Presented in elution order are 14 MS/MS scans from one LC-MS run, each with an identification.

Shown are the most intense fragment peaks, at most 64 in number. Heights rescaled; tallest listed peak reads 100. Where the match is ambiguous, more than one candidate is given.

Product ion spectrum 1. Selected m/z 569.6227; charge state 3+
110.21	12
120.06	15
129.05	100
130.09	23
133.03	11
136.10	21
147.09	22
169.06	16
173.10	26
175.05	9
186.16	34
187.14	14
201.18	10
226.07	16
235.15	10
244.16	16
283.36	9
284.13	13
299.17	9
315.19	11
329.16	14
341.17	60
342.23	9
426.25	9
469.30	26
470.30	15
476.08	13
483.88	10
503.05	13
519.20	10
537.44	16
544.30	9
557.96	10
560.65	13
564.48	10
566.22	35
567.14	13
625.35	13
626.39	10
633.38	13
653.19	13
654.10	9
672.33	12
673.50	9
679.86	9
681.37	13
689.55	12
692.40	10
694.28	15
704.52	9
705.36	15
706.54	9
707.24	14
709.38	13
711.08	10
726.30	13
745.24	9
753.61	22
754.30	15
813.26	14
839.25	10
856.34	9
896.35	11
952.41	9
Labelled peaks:
147.09 → y1 +K
244.16 → y2 +P
341.17 → y3 +P
469.30 → y4 +Q
235.15 → y4^2
566.22 → y5 +P
726.30 → y6 +C(cam)
813.26 → y7 +S
564.48 → y10^2 +EAN
329.16 → b3 +KSL
426.25 → b4 +P
709.38 → b7 +PGE
129.05 → y1-18
226.07 → y2-18
567.14 → y5+i
Call: KSLPPGEANSC(cam)PQPPK - 99%
Monoisotopic mass: 1705.8458 Da
Precursor mass error: +0.3 ppm
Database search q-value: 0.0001
Residues whose order the peaks leave open: K1-L3, P5-G6, A8-N9

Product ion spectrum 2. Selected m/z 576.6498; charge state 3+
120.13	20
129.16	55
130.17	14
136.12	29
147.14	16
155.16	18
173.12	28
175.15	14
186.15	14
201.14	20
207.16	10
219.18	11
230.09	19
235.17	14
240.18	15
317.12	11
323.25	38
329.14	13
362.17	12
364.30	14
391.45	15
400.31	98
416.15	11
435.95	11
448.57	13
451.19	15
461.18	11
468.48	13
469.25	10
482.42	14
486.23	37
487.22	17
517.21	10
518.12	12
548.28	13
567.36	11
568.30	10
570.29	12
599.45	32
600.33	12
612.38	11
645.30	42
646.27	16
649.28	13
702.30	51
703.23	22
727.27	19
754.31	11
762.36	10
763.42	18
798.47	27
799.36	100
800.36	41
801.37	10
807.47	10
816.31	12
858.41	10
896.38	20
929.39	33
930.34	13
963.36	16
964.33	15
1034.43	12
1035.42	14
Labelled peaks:
147.14 → y1 +K
362.17 → y3 +QS
461.18 → y4 +V
548.28 → y5 +S
645.30 → y6 +P
323.25 → y6^2
702.30 → y7 +G
799.36 → y8 +P
400.31 → y8^2
435.95 → y9^2 +A
129.16 → b2^2 +KK
612.38 → b5 +ELL
364.30 → b6^2 +D
858.41 → b7 +M
929.39 → b8 +A
727.27 → b6 or y14-18^2
646.27 → y6+i
703.23 → y7+i
930.34 → b8+i
Call: KKELLDMAPGPSVQSK - 99%
Monoisotopic mass: 1726.9288 Da
Precursor mass error: -0.7 ppm
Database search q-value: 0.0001
Residues whose order the peaks leave open: E3-L5, Q14-S15

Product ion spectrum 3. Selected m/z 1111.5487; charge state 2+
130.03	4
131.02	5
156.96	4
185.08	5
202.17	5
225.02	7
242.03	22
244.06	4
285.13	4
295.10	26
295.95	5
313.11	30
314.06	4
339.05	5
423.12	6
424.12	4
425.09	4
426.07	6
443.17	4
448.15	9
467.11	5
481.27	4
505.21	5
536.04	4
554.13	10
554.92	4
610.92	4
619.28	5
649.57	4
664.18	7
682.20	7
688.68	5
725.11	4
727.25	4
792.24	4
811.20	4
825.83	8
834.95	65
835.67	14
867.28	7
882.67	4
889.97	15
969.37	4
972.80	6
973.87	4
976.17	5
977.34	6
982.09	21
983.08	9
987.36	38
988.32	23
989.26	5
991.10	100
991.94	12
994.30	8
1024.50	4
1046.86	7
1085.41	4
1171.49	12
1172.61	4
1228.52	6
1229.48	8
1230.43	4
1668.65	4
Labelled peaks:
448.15 → y4
505.21 → y5 +G
619.28 → y7 +GG
987.36 → y11
1171.49 → y13 +PS
1228.52 → y14 +G
1668.65 → y20
834.95 → y20^2
991.10 → y23^2 +PSQ
242.03 → b2 +IQ
339.05 → b3 +P
426.07 → b4 +S
554.13 → b5 +Q
994.30 → b11
130.03 → y1-17
969.37 → y11-18
825.83 → y20-18^2
889.97 → y21-18^2
982.09 → y23-18^2
225.02 → b2-17
536.04 → b5-18
977.34 → b11-17
988.32 → y11+i
1172.61 → y13+i
Call: IQPSQPGGGTAGPSPPSSGGGPGFK - 90%
Monoisotopic mass: 2221.0764 Da
Precursor mass error: +2.9 ppm
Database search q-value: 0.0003
Residues whose order the peaks leave open: I1-Q2, P6-A11, P13-S14, P15-S18, P22-K25

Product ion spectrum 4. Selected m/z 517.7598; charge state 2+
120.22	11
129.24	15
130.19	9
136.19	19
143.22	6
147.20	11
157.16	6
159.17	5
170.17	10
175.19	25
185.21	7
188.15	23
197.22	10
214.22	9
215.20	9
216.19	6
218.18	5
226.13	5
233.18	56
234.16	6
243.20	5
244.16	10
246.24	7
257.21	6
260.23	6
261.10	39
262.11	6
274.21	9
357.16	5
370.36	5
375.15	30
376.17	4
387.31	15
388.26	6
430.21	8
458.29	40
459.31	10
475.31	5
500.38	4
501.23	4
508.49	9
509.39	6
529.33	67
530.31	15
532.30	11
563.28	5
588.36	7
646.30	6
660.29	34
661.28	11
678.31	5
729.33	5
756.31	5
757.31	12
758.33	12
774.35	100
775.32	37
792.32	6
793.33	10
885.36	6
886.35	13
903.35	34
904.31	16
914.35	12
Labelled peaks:
175.19 → y1 +R
274.21 → y2 +V
387.31 → y3 +L
458.29 → y4 +A
529.33 → y5 +A
660.29 → y6 +M
774.35 → y7 +N
903.35 → y8 +E
261.10 → b2 +ME
375.15 → b3 +N
157.16 → y1-18
257.21 → y2-17
885.36 → y8-18
243.20 → b2-18
357.16 → b3-18
233.18 → a2
376.17 → b3+i
459.31 → y4+i
530.31 → y5+i
661.28 → y6+i
775.32 → y7+i
904.31 → y8+i
Call: MENMAALVR - 99%
Monoisotopic mass: 1033.5049 Da
Precursor mass error: +0.2 ppm
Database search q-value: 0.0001
Residues whose order the peaks leave open: none

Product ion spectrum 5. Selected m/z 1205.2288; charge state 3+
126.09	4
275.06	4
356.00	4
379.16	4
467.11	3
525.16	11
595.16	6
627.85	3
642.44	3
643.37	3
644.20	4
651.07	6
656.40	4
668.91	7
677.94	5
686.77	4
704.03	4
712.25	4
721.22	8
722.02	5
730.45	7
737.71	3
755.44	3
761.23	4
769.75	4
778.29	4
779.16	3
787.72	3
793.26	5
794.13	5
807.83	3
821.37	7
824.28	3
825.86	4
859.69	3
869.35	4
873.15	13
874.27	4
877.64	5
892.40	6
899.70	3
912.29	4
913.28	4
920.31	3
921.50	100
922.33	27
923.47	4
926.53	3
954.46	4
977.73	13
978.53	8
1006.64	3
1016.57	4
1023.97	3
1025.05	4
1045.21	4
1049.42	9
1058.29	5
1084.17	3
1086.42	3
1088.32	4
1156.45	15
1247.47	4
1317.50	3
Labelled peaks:
656.40 → y5
1049.42 → y10
525.16 → y10^2
1247.47 → y12 +PT
873.15 → y17^2
921.50 → y18^2 +P
977.73 → y19^2 +L
1086.42 → b10
1156.45 → b11-17
Call: STNDSQHSTQSQASLSLPPPSSEPTPPAGASYMQK - 90%
Monoisotopic mass: 3612.6638 Da
Precursor mass error: +0.2 ppm
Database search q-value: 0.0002
Residues whose order the peaks leave open: S1-Q10, S11-S16, P19-E23, P24-T25, P26-A30, S31-K35

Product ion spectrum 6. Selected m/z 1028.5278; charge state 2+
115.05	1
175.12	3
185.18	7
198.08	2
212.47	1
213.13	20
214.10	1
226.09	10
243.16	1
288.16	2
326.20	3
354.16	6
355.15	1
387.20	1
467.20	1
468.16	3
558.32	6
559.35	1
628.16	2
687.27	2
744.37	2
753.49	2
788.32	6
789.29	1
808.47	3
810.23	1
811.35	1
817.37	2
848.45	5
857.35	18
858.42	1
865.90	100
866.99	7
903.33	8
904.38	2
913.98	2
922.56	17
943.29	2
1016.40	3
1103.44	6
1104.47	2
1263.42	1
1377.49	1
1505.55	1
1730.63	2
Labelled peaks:
175.12 → y1 +R
288.16 → y2 +L
387.20 → y3 +V
558.32 → y5 +GN
687.27 → y6 +E
788.32 → y7 +T
903.33 → y8 +D
1016.40 → y9 +I
1103.44 → y10 +S
1730.63 → y15
865.90 → y15^2
922.56 → y16^2 +I
213.13 → b2 +IV
326.20 → b3 +I
744.37 → y13-18^2
808.47 → y14-18^2
185.18 → a2
857.35 → y15-18^2 or y15-17^2
559.35 → y5+i
789.29 → y7+i
904.38 → y8+i
1104.47 → y10+i
Call: IVIPQQNC(cam)SIDTEGNVLR - 99%
Monoisotopic mass: 2055.0419 Da
Precursor mass error: -0.4 ppm
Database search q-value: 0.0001
Residues whose order the peaks leave open: I1-V2, P4-C8, G14-N15

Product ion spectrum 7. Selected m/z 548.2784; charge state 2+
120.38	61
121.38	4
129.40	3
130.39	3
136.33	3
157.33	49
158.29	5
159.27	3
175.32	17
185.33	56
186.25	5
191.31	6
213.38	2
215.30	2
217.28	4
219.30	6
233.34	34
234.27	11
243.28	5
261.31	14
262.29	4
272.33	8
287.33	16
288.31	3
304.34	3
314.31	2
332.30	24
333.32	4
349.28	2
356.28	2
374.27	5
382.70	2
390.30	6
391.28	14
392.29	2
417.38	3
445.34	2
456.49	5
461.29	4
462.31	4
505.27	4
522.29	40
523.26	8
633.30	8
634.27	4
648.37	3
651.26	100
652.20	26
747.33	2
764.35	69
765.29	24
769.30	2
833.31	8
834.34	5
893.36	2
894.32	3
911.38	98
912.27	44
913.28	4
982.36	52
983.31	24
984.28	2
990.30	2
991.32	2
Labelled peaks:
175.32 → y1 +R
391.28 → y3 +SE
522.29 → y4 +M
651.26 → y5 +E
764.35 → y6 +L
911.38 → y7 +F
982.36 → y8 +A
185.33 → b2 +IA
332.30 → b3 +F
445.34 → b4 +L
287.33 → y2-17
505.27 → y4-17
633.30 → y5-18
747.33 → y6-17
314.31 → b3-18
157.33 → a2
417.38 → a4
120.38 → imm(F)
392.29 → y3+i
523.26 → y4+i
652.20 → y5+i
765.29 → y6+i
912.27 → y7+i
983.31 → y8+i
Call: IAFLEMSER - 99%
Monoisotopic mass: 1094.5430 Da
Precursor mass error: -0.7 ppm
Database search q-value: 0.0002
Residues whose order the peaks leave open: S7-E8

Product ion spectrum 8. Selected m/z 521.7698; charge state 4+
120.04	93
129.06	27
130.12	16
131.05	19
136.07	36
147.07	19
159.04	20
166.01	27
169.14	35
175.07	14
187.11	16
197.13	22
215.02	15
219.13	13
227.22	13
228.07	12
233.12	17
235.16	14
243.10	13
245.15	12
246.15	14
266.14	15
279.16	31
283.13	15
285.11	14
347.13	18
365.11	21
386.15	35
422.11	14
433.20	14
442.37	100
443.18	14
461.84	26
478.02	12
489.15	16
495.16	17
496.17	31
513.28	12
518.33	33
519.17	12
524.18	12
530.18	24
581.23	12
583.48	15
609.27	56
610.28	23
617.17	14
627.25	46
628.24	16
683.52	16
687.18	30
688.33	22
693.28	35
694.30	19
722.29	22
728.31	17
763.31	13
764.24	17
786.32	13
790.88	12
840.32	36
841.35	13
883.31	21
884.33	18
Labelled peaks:
175.07 → y1 +R
347.13 → y3 +AT
728.31 → y6 +HED
518.33 → y9^2 +IGH
627.25 → y11^2 +SM
790.88 → y14^2 +TLL
840.32 → y15^2 +V
136.07 → imm(Y)
Call: QIYVTLLSMIGHHEDATR - 99%
Monoisotopic mass: 2083.0521 Da
Precursor mass error: -0.9 ppm
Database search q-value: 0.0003
Residues whose order the peaks leave open: Q1-Y3, T5-L7, S8-M9, I10-H12, H13-D15, A16-T17

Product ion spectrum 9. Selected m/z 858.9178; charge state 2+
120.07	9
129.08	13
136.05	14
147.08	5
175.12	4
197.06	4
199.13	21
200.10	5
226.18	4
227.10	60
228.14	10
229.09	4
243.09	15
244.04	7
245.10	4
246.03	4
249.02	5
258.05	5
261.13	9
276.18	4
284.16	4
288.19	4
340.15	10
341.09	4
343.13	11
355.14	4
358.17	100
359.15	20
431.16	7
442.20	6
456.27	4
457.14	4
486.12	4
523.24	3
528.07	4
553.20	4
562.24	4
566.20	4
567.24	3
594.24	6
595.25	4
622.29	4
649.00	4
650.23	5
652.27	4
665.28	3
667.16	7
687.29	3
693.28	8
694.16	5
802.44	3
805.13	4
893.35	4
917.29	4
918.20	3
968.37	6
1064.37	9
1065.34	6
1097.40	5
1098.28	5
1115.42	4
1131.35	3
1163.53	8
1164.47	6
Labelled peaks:
261.13 → y2 +EL
358.17 → y3 +P
457.14 → y4 +V
276.18 → b2 +FK
553.20 → b4 +YN
667.16 → b5 +N
968.37 → b8 +PGF
1097.40 → b9 +E
243.09 → y2-18
340.15 → y3-18
258.05 → b2-18
650.23 → b5-17
136.05 → imm(Y)
359.15 → y3+i
1098.28 → b9+i
Call: FKYNNPGFEYVPEL - 99%
Monoisotopic mass: 1715.8195 Da
Precursor mass error: +0.9 ppm
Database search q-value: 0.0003
Residues whose order the peaks leave open: F1-K2, Y3-N4, P6-F8, E13-L14

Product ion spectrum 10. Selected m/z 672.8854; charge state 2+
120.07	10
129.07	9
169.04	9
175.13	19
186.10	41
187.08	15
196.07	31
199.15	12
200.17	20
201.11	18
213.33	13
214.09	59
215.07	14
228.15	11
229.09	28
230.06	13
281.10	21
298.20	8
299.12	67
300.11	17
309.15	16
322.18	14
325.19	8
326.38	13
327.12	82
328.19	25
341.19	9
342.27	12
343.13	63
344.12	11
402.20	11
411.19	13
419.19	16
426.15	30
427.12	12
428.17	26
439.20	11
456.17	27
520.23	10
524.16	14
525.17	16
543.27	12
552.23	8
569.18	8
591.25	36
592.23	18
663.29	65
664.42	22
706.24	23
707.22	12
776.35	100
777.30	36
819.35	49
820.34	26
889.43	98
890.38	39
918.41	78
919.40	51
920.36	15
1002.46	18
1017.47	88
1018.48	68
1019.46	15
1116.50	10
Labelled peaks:
175.13 → y1 +R
322.18 → y2 +F
663.29 → y5 +NNL
776.35 → y6 +I
889.43 → y7 +L
1002.46 → y8 +L
1116.50 → y9 +N
229.09 → b2 +LD
343.13 → b3 +N
456.17 → b4 +L
569.18 → b5 +L
439.20 → b4-17
552.23 → b5-17
428.17 → a4
120.07 → imm(F)
664.42 → y5+i
777.30 → y6+i
890.38 → y7+i
Call: LDNLLINNLFR - 99%
Monoisotopic mass: 1343.7561 Da
Precursor mass error: +0.1 ppm
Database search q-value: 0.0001
Residues whose order the peaks leave open: L1-D2, N7-L9

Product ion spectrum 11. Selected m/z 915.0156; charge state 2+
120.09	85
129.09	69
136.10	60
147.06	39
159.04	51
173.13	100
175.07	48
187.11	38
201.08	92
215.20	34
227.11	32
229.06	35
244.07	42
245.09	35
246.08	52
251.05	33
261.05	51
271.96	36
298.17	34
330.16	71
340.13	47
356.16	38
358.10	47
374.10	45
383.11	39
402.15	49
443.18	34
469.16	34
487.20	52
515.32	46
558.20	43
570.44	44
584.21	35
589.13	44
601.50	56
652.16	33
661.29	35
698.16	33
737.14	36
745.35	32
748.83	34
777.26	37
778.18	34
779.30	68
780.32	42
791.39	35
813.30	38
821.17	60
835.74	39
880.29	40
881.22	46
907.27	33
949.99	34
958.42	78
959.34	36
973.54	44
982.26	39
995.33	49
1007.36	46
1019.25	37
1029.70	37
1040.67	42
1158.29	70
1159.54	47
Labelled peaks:
147.06 → y1 +K
246.08 → y2 +V
487.20 → y5 +LGA
584.21 → y6 +P
958.42 → y9 +PNY
515.32 → y10^2 +A
261.05 → b2 +ME
356.16 → y4-18 or b3-18
374.10 → y4 or b3
136.10 → imm(Y)
959.34 → y9+i
Call: MELVITLAPNYPLGAVK - 90%
Monoisotopic mass: 1828.0168 Da
Precursor mass error: -0.1 ppm
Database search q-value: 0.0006
Residues whose order the peaks leave open: M1-E2, L3-L7, P9-Y11, L13-A15

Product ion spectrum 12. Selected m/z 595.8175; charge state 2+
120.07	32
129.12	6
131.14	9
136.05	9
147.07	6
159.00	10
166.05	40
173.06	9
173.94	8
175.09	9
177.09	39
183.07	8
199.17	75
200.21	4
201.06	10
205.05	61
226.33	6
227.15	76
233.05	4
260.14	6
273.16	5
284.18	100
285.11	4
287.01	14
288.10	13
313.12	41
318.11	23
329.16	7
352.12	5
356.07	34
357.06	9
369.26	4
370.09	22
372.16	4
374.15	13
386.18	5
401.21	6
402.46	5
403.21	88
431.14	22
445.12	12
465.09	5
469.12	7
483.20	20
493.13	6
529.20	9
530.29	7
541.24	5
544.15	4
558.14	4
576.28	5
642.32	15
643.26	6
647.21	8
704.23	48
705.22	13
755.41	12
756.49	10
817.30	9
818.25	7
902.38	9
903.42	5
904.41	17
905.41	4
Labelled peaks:
147.07 → y1 +K
260.14 → y2 +I
445.12 → y4 +AN
576.28 → y5 +M
647.21 → y6 +A
704.23 → y7 +G
904.41 → y9 +SI
173.94 → b1 +(ac)-M
287.01 → b2 +L
544.15 → b5 +SIG
469.12 → b4-18
356.07 → b3-18 or y3-18
374.15 → y3 or b3
817.30 → b8 or y8
705.22 → y7+i
905.41 → y9+i
Call: (ac)-MLSIGAMANIK - 90%
Monoisotopic mass: 1189.6199 Da
Precursor mass error: +0.5 ppm
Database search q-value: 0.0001
Residues whose order the peaks leave open: S3-I4, A8-N9

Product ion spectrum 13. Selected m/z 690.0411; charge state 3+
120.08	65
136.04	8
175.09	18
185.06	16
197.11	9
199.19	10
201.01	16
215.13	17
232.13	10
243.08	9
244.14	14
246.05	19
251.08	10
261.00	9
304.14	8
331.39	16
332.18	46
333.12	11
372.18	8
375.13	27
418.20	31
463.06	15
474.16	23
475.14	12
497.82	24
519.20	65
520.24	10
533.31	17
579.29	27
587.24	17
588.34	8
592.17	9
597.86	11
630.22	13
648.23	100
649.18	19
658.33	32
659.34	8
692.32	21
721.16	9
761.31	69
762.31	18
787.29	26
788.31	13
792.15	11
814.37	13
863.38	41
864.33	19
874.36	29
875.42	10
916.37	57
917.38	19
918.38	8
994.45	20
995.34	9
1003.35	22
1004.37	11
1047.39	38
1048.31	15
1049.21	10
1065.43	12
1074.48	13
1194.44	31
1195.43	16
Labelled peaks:
175.09 → y1 +R
232.13 → y2 +G
418.20 → y4 +SV
519.20 → y5 +T
648.23 → y6 +E
761.31 → y7 +L
874.36 → y8 +L
1003.35 → y9 +E
1074.48 → y10 +A
579.29 → b6
692.32 → b7 +I
863.38 → b9 +GN
994.45 → b10 +M
497.82 → b10^2
1065.43 → b11 +A
533.31 → b11^2
1194.44 → b12 +E
597.86 → b12^2
630.22 → y6-18
372.18 → y7-18^2
520.24 → y5+i
649.18 → y6+i
762.31 → y7+i
864.33 → b9+i
875.42 → y8+i
995.34 → b10+i
1004.37 → y9+i
1195.43 → b12+i
Call: IPASPIIGNMAELLETSVGR - 98%
Monoisotopic mass: 2067.1034 Da
Precursor mass error: -0.9 ppm
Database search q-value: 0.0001
Residues whose order the peaks leave open: I1-I6, G8-N9, S17-V18

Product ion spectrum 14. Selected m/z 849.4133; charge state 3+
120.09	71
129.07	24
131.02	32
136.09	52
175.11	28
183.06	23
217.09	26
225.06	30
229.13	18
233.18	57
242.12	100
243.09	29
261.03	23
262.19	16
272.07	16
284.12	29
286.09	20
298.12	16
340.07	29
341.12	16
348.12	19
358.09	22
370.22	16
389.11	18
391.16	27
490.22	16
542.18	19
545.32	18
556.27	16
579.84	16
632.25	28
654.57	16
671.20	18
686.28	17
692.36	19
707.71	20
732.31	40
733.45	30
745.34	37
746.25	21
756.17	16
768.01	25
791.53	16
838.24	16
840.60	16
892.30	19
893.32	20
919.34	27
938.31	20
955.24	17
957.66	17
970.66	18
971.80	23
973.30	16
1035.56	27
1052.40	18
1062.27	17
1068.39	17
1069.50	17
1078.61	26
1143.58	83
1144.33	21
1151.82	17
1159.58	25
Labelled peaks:
175.11 → y1 +R
632.25 → y5
745.34 → y6 +I
732.31 → y12^2
1035.56 → y17^2
1143.58 → y19^2 +SE
261.03 → b2 +LF
348.12 → b3 +S
358.09 → y3-17
233.18 → a2
892.30 → y7 or b15-18^2
120.09 → imm(F)
746.25 → y6+i
Call: LFSEC(cam)DFAIKDAEQFIEQLSR - 99%
Monoisotopic mass: 2545.2159 Da
Precursor mass error: +0.9 ppm
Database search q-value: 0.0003
Residues whose order the peaks leave open: L1-F2, C5-I9, K10-F15, E17-S20

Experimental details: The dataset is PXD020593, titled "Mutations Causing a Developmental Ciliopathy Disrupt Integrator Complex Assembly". The study's record names Drosophila melanogaster and Homo sapiens. Sample details: strain: S2. The enzyme used for digestion was trypsin. Instrument for these spectra: Orbitrap Fusion. Fragment masses are of low resolution, good to about 0.5 m/z.